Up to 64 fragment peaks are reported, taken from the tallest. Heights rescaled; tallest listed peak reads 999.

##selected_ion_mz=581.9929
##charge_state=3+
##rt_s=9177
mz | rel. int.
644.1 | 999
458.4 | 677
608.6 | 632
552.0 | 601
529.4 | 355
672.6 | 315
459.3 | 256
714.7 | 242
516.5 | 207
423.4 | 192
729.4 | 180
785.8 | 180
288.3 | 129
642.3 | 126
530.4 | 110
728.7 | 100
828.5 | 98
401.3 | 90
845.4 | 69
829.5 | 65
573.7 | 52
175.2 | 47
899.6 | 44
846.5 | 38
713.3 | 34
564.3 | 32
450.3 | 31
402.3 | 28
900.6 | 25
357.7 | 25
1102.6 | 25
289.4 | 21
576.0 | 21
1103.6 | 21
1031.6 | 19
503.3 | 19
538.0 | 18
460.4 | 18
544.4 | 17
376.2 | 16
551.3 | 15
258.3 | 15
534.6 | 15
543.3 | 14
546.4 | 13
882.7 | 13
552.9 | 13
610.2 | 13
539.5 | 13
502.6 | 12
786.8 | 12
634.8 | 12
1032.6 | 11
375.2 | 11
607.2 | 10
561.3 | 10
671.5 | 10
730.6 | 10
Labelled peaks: 175.2 y1; 288.3 y2; 401.3 y3; 458.4 y4; 529.4 y5; 642.3 y6; 828.5 y8; 899.6 y9; 714.7 b6; 845.4 b7; 423.4 b7^2; 1102.6 b10; 552.0 b10^2; 608.6 b11^2; 644.1 b12^2; 672.6 b13^2; 728.7 b14^2; 785.8 b15^2; 402.3 y3 iso1; 459.3 y4 iso1; 530.4 y5 iso1; 829.5 y8 iso1; 846.5 b7 iso1; 900.6 y9 iso1; 1103.6 b10 iso1
Plausible peptides:
- [TMT6plex]-ALGDAGMADALAGLLR, probability 0.99
Chemical formula: C72[13C]4H131N20[15N]O23S; Monoisotopic mass: 1742.9552 Da; Share of listed intensity explained: 85%; Backbone bonds with an ion: 9 of 15; From protein: Uncharacterized protein (PAPYR_4855, A0ABQ8UMS7); Location: 443-458; Neutral mass: 1742.957 Da; Stretches of unproven order: A1-G6, D9-A10

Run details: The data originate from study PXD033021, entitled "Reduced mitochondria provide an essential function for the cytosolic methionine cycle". The biological source of the sample is Paratrimastix pyriformis. The sample: material: cells; tmt channels: differential centrifugation subcellular fractions (LOPIT). Proteins were proteolysed with trypsin. Data were collected with CID fragmentation on Orbitrap Fusion. Low-resolution MS/MS; allow 0.5 m/z on fragment masses.